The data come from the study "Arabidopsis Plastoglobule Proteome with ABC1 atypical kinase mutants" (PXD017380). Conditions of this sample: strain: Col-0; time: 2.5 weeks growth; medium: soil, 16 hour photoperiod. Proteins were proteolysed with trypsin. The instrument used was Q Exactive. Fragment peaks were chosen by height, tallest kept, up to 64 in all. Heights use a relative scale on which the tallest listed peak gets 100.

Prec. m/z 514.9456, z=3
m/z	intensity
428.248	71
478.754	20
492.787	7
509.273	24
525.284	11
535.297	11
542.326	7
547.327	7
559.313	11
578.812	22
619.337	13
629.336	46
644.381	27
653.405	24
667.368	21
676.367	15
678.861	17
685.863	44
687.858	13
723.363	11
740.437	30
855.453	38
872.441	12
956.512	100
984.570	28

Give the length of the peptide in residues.
14 residues long.

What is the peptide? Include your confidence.
WVTSITDSPKPPSK, 99%

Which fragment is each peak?
- y_4, 428.25
- y_9^2, 478.75
- precursor-17^3, 509.27
- y_10^2, 535.30
- y_11^2, 578.81
- y_12^2, 629.34
- y_6, 653.41
- y_13^2, 678.86
- y_7, 740.44
- y_8, 855.45
- y_9, 956.51